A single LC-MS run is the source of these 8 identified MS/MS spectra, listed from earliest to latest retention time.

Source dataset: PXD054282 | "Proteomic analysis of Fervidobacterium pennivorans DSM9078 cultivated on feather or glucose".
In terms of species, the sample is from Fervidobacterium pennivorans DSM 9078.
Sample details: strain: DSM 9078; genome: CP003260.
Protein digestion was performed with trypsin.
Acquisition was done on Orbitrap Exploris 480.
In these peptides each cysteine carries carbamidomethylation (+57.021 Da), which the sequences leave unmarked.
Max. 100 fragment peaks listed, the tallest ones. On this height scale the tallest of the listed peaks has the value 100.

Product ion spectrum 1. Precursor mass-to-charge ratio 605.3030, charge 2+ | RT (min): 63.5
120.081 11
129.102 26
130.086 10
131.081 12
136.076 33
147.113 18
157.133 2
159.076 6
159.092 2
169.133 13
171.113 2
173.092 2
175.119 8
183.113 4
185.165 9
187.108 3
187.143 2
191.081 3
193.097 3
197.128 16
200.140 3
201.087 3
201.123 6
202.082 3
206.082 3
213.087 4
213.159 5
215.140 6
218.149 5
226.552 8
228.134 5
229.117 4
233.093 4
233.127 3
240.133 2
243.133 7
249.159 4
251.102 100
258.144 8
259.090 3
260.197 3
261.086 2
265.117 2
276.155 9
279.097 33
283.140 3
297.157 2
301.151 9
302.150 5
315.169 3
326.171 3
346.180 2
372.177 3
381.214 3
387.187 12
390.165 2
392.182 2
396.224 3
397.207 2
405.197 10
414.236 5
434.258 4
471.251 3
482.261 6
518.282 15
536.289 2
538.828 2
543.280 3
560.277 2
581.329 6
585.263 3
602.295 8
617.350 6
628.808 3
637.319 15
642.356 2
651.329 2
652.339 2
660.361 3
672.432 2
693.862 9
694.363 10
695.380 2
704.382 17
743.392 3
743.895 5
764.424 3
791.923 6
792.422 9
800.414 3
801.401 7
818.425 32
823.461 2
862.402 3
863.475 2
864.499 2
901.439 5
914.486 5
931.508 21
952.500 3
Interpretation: DYLNSVIEEK [very high, 99%]
PTMs: none | Elemental formula: C53H84N12O20 | Theoretical neutral mass: 1208.5925 Da | Explained intensity: 60% | Observed mass: 1208.591 Da
Fragment assignments:
251.102 a2
279.097 b2
136.076 imm. Y
818.425 y7
129.102 y1-H2O
931.508 y8
147.113 y1
704.382 y6
518.282 y4
387.187 y3-H2O
405.197 y3
130.086 y1-NH3
276.155 y2
185.165 internal-VI-CO
301.151 internal-NSV
258.144 y2-H2O
801.401 y7-NH3
243.133 internal-IE
215.140 internal-IE-CO
617.350 y5
228.134 internal-LN
414.236 internal-LNSV
213.159 internal-VI
914.486 y8-NH3
200.140 internal-LN-CO
283.140 internal-NSV-H2O
315.169 internal-LNS
372.177 internal-IEE
187.108 internal-SV
202.082 internal-NS
800.414 y7-H2O
261.086 b2-H2O
392.182 b3
297.157 internal-LNS-H2O

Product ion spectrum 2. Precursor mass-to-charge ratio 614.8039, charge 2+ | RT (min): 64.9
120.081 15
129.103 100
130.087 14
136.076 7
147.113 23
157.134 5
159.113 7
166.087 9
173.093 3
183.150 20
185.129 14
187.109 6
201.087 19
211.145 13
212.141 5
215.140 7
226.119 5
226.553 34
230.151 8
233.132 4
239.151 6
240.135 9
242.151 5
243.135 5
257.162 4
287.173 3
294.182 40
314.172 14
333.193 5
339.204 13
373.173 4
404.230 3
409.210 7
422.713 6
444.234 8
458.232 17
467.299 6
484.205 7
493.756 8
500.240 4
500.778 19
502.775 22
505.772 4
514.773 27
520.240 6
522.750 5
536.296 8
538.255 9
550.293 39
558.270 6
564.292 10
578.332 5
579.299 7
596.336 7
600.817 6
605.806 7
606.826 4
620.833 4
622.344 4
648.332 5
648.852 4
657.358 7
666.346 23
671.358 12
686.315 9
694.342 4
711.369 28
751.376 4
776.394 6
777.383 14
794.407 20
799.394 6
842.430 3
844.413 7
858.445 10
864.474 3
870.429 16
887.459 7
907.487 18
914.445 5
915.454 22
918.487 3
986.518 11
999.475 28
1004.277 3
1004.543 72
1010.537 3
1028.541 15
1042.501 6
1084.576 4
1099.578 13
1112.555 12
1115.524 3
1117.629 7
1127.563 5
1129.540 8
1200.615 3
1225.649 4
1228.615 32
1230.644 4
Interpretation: VSGAYEFAAWK [high, 90%]
PTMs: none | Elemental formula: C59H81N13O16 | Theoretical neutral mass: 1227.5924 Da | Explained intensity: 19% | Observed mass: 1227.593 Da
Fragment assignments:
129.103 y1-H2O
147.113 y1
120.081 imm. F
130.087 y1-NH3
1129.540 y10
605.806 precursor-H2O^2+
136.076 imm. Y
159.113 a2
1042.501 y9
187.109 b2
914.445 y7
226.119 b3-H2O
333.193 y2
622.344 y5
751.376 y6
404.230 y3

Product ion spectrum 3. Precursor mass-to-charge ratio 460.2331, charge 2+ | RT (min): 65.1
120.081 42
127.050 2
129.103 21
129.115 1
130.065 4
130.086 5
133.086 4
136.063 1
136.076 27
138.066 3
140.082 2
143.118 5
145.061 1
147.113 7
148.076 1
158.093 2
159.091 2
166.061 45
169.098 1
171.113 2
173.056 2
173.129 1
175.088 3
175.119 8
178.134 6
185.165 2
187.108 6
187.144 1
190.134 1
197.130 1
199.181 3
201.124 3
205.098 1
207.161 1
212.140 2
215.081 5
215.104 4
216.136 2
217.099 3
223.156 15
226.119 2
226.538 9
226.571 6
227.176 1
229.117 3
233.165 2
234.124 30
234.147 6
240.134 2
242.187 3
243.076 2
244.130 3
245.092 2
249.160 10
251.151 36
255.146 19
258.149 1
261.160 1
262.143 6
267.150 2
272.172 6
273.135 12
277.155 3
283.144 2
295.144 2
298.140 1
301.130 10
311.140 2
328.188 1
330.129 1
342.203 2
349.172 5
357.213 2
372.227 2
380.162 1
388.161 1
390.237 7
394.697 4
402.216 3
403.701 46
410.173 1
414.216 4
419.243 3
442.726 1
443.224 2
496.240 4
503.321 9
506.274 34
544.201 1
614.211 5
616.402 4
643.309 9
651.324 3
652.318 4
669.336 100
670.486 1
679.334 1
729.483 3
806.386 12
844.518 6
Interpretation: IYFFDSK [very high, 99%]
PTMs: none | Elemental formula: C46H62N8O12 | Theoretical neutral mass: 918.4487 Da | Explained intensity: 19% | Observed mass: 918.452 Da
Fragment assignments:
120.081 imm. F
136.076 imm. Y
129.103 y1-H2O
249.160 a2
643.309 y5
147.113 y1
234.147 y2
349.172 y3
130.086 y1-NH3
496.240 y4
277.155 b2
216.136 y2-H2O
Probable co-eluting peptide: NFGDVDLIIKDK (3+, m/z 459.59): y3 390.237, y4 503.321, y5 616.402, y6 729.483, y7 844.518

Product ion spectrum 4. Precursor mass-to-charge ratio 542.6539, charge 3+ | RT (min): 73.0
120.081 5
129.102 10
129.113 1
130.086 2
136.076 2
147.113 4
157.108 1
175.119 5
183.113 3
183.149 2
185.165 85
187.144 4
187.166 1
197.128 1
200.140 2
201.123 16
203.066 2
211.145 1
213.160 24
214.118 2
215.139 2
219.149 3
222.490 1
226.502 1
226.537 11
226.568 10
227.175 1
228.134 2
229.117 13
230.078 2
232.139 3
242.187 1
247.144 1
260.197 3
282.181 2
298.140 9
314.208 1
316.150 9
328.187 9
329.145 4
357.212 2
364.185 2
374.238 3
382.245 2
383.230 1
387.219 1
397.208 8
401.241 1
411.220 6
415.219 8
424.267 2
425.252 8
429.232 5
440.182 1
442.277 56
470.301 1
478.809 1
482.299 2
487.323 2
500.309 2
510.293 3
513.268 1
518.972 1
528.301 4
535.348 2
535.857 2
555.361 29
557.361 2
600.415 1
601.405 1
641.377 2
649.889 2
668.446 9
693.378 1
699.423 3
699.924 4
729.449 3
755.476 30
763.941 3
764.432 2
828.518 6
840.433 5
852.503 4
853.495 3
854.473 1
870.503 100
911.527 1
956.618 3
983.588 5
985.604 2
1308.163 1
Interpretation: VEVNDLKVEIINLK [high, 90%]
PTMs: none | Elemental formula: C73H128N18O23 | Theoretical neutral mass: 1624.9400 Da | Explained intensity: 16% | Observed mass: 1624.940 Da
Fragment assignments:
201.123 a2
229.117 b2
129.102 y1-H2O
328.187 b3
828.518 y7
147.113 y1
699.924 y12^2+ iso1
374.238 y3
956.618 y8
260.197 y2
729.449 y6
763.941 y13^2+
699.423 y12^2+
130.086 y1-NH3
649.889 y11^2+
357.212 y3-NH3
487.323 y4
641.377 y11-NH3^2+
535.348 y9^2+
470.301 y4-NH3
600.415 y5
242.187 y2-H2O
478.809 y8^2+
Probable co-eluting peptide: VIDSLIPIGR (2+, m/z 541.83): y1 175.119, b2 213.160, y2 232.139, b4 415.219, y4 442.277, b5 528.301, y5 555.361, y6 668.446, y7 755.476, y8 870.503, y9 983.588

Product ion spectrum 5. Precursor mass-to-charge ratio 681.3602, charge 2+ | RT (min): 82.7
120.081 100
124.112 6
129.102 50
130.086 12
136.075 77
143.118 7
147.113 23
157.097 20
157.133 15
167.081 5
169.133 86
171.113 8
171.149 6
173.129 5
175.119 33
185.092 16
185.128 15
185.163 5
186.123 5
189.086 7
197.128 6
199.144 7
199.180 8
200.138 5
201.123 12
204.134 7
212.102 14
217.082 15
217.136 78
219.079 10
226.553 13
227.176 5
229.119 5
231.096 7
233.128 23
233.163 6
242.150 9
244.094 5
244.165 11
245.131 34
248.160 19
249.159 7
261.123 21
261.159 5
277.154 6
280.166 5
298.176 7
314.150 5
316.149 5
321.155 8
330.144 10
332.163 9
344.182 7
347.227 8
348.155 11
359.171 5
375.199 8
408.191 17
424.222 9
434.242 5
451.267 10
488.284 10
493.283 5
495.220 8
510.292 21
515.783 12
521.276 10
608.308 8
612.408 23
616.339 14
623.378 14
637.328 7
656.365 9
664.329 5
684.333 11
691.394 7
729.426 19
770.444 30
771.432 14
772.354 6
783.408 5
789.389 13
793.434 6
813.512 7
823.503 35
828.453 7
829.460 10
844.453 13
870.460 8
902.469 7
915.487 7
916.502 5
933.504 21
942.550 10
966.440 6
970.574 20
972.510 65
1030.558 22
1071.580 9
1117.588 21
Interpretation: LMSPYFIYVTK [very high, 99%]
PTMs: none | Elemental formula: C67H100N12O16S | Theoretical neutral mass: 1360.7101 Da | Explained intensity: 43% | Observed mass: 1360.706 Da
Fragment assignments:
120.081 imm. F
217.136 a2
136.075 imm. Y
129.102 y1-H2O
245.131 b2
770.444 y6
147.113 y1
1030.558 y8
933.504 y7
1117.588 y9
510.292 y4
248.160 y2
408.191 internal-PYF
623.378 y5
515.783 y8^2+
130.086 y1-NH3
348.155 internal-SPY
684.333 internal-PYFIY
521.276 internal-PYFI
330.144 internal-SPY-H2O
424.222 internal-YFI
332.163 b3
495.220 internal-SPYF
347.227 y3
915.487 y7-H2O
783.408 internal-PYFIYV
314.150 b3-H2O
Probable co-eluting peptide: KGTVLLPNFVGADIQIAER (3+, m/z 681.05): y1 175.119, b2 186.123, y3 375.199, y4 488.284, b6 612.408, y5 616.339, y6 729.426, b8 823.503, y7 844.453, b9 970.574, y9 972.510, y10 1071.580

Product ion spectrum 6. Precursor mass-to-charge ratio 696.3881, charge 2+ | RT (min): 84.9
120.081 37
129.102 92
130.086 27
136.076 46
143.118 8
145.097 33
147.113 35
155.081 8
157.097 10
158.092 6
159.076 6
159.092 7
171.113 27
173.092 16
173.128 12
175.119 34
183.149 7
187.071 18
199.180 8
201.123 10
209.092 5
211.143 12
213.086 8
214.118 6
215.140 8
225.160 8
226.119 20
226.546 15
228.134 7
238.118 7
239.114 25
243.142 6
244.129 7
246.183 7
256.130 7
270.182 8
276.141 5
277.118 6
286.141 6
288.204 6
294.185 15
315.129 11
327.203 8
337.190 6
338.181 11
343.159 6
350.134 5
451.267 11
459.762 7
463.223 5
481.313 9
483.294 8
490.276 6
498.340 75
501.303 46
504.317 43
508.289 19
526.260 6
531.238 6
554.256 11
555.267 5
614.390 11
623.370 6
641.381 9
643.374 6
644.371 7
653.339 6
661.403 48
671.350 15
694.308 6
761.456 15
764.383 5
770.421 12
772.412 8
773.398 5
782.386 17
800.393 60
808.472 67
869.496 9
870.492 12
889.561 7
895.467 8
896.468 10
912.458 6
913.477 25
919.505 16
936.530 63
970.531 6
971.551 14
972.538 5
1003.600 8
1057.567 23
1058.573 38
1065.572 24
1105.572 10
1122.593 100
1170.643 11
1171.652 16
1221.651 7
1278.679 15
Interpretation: LGVGEQFYPLLR [very high, 99%]
PTMs: none | Elemental formula: C66H102N16O17 | Theoretical neutral mass: 1390.7609 Da | Explained intensity: 39% | Observed mass: 1390.762 Da
Fragment assignments:
1122.593 y9
498.340 y4
808.472 y6
936.530 y7
661.403 y5
136.076 imm. Y
120.081 imm. F
175.119 y1
171.113 b2
1065.572 y8
919.505 y7-NH3
1278.679 y11
315.129 internal-GEQ
1105.572 y9-NH3
481.313 y4-NH3
327.203 b4
270.182 b3
143.118 a2
1221.651 y10
644.371 y5-NH3
158.092 y1-NH3
214.118 internal-GVG
286.141 internal-VGE
343.159 internal-GVGE
288.204 y2
Probable co-eluting peptide: HTVIGYEILSTVEHPLFK (3+, m/z 695.05): y1 147.113, b2 239.114, b3 338.181, b4 451.267, y4 504.317, b5 508.289, y5 641.381, b6 671.350, y6 770.421, b7 800.393, b8 913.477, y8 970.531, y9 1057.567

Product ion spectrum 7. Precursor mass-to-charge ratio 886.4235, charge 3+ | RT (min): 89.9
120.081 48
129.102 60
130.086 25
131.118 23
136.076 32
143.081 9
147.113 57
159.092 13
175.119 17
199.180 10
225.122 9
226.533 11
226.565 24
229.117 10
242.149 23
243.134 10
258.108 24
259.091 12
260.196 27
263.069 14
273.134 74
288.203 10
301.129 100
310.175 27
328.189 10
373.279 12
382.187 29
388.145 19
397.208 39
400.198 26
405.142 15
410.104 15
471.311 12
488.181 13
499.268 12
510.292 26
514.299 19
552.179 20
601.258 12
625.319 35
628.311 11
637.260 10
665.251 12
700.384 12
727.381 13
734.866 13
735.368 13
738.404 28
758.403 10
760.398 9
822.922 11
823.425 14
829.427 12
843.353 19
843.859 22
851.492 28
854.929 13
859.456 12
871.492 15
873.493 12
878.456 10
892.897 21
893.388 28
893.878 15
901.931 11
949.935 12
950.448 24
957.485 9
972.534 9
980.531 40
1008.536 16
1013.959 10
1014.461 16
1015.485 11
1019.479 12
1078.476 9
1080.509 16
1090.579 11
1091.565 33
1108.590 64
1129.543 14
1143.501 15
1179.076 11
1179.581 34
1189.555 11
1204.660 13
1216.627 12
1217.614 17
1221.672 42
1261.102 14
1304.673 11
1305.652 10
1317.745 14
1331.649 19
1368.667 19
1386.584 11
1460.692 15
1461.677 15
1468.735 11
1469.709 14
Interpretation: HYVVEVEGFEHDEDVLEEELLK [very high, 99%]
PTMs: none | Elemental formula: C119H177N27O42 | Theoretical neutral mass: 2656.2544 Da | Explained intensity: 39% | Observed mass: 2656.249 Da
Fragment assignments:
301.129 b2
273.134 a2
129.102 y1-H2O
147.113 y1
120.081 imm. F
136.076 imm. Y
382.187 b3-H2O
260.196 y2
400.198 b3
130.086 y1-NH3
843.859 b14^2+ iso1
892.897 b15^2+
843.353 b14^2+
1331.649 y11
1014.461 b17^2+ iso1
1129.543 y19^2+
735.368 y12^2+ iso1
734.866 y12^2+
727.381 b6
499.268 b4
373.279 y3
1216.627 y10
873.493 y7
1189.555 b10
1179.076 y20^2+
1468.735 y12
1015.485 y17^2+
628.311 b5
1013.959 b17^2+
328.189 internal-VVE
760.398 y6
1078.476 b18^2+
Probable co-eluting peptide: AADM[+15.9949]M[+15.9949]IQELLDLSYK (2+, m/z 886.93): b2 143.081, b3 258.108, y2 310.175, y3 397.208, b4 405.142, y4 510.292, b5 552.179, y5 625.319, y6 738.404, y7 851.492, y8 980.531, y9 1108.590, y10 1221.672

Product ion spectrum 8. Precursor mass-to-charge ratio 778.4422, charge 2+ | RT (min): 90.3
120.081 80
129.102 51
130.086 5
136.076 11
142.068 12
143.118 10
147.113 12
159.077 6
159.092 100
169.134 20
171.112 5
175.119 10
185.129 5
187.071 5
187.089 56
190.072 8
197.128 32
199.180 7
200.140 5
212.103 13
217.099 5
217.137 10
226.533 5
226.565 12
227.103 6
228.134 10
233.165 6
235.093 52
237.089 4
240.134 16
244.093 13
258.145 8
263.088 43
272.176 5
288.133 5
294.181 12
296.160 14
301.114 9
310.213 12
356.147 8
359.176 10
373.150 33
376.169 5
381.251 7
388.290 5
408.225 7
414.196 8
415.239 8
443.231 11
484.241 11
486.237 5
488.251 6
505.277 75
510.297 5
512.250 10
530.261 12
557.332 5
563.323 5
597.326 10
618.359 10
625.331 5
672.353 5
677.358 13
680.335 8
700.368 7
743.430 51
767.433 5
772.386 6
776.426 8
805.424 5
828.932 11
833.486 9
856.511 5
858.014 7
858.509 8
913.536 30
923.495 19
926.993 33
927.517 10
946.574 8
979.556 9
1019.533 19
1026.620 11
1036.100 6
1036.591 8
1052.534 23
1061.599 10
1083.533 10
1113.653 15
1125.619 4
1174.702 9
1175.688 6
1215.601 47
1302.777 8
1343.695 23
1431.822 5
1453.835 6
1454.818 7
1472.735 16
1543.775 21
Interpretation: [-17.0265]-QIAFSLGIPEEKLK [very high, 99%]
PTMs: cyclisation to pyroglutamate on the N-terminus | Elemental formula: C73H118N16O21 | Theoretical neutral mass: 1554.8657 Da | Explained intensity: 29% | Observed mass: 1554.870 Da
Fragment assignments:
120.081 imm. F
129.102 y1-H2O
743.430 y6
197.128 a2
913.536 y8
240.134 internal-SLG-H2O
1113.653 y10
296.160 b3
147.113 y1
530.261 b5
484.241 internal-PEEK
443.231 b4
1026.620 y9
512.250 b5-H2O
597.326 internal-PEEKL
258.145 internal-SLG
356.147 internal-PEE
381.251 internal-LGIP
700.368 b7
856.511 y7
557.332 y10^2+
625.331 b6-H2O
130.086 y1-NH3
388.290 y3
Probable co-eluting peptide: MMINEGLLEKLDLSKIPNFK (3+, m/z 778.42): b2 263.088, y2 294.181, b3 376.169, y3 408.225, y4 505.277, y5 618.359, y7 833.486, y8 946.574, y9 1061.599, y11 1302.777, y12 1431.822